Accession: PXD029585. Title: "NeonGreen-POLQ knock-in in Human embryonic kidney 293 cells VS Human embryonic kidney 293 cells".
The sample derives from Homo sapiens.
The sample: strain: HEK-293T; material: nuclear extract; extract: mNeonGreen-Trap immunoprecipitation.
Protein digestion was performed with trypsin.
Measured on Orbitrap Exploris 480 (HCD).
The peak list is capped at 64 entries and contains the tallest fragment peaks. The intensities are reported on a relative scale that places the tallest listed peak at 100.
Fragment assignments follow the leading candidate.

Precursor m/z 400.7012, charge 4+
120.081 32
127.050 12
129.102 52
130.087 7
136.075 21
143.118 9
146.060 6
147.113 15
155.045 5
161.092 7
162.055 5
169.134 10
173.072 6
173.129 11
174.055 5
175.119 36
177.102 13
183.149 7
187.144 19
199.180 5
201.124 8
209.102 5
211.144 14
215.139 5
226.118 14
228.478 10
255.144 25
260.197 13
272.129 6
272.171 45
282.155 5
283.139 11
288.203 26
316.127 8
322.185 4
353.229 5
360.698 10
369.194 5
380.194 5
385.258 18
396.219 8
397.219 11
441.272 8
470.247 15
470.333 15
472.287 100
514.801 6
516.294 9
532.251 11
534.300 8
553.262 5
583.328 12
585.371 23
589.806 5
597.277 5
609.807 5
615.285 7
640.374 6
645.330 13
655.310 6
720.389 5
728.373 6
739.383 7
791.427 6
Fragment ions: y1 (175.119), imm. F (120.081), y2 (288.203), imm. Y (136.075), b3 (226.118), y7^2+ (396.219), y7 (791.427)
Top candidate: GPAFCGLYDTSSLLR [0.90]
Molecular formula: C71H110N18O22S; Mass error: -0.4 ppm; Backbone bonds with an ion: 4 of 14; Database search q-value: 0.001; Species: Homo sapiens; Neutral mass: 1598.776 Da; Residues whose order the peaks leave open: G1-A3, F4-Y8, D9-L13